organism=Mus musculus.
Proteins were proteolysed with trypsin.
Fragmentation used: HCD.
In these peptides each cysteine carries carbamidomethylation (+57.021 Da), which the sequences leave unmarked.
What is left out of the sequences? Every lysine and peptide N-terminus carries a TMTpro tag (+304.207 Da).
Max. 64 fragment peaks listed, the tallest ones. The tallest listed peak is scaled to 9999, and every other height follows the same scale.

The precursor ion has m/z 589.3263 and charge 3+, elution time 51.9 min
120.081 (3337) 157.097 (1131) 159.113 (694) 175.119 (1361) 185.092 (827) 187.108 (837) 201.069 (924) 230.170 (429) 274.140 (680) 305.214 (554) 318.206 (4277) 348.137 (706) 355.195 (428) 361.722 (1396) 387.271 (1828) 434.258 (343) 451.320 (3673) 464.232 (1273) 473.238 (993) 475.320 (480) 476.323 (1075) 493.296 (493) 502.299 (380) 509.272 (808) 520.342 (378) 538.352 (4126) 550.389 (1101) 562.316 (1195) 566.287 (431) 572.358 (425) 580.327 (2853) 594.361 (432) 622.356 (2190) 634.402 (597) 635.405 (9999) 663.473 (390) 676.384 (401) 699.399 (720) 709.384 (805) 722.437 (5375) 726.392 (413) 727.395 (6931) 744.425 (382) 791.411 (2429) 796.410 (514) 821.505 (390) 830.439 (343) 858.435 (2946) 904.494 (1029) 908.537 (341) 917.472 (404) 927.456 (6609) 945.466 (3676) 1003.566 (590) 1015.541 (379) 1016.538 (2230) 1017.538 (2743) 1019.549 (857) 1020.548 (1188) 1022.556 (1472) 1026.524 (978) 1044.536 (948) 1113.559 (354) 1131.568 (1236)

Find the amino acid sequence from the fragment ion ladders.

Neutral precursor mass: 1764.957 Da, from m/z 589.3263 at charge 3+.

y series, read from the C-terminus, beginning at water plus a proton (19.018):
y1 451.320: +432.302 = K(+304.21)
y2 538.352: +87.032 = S
y3 635.405: +97.053 = P
y4 722.437: +87.032 = S
y5 821.505: +99.068 = V
y6 908.537: +87.032 = S
MH+ exceeds the last y ion by 857.43, corresponding to a gap, not read here

Beginning at a proton (1.007), read the b ions from the N-terminus:
b2 493.296: +492.289 = a gap that could be G + M, or S + T, after taking off the terminal +304.21
b3 580.327: +87.031 = S
b4 727.395: +147.068 = F
b5 858.435: +131.040 = M
b6 945.466: +87.031 = S
b7 1044.536: +99.070 = V
b8 1131.568: +87.032 = S
Subtracting water and the last b ion from MH+: 616.39 = a gap, not read here

These steps get as far as (492.289 Da)SFMSVSPSK, leaving the gaps open.

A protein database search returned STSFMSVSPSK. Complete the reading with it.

492.289: (tmtpro)-ST, 492.287 by calculation
The whole peptide comes to 1764.958 Da, against 1764.957 measured.

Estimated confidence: 99%
What each peak is: y3 at 635.41, b4 at 727.40, b6-18 at 927.46, y4 at 722.44, y3(2+) at 318.21, y2 at 538.35, b6 at 945.47, y1 at 451.32, imm(F) at 120.08, b5 at 858.44, b3 at 580.33, a7 iso1 at 1017.54, a7 at 1016.54, y7-17 at 1022.56, y4(2+) at 361.72, b8 at 1131.57, b3-18 at 562.32, internal SP-28 at 157.10, b7-18 at 1026.52, b7 at 1044.54, internal SV at 187.11, internal SP at 185.09, b4-18 at 709.38, a4 at 699.40, internal SV-28 at 159.11, internal SVS at 274.14, cleaved tag at 305.21, b2 at 493.30, a6 at 917.47, y5 at 821.51, y2-18 at 520.34, b8-18 at 1113.56, a5 at 830.44, y6 at 908.54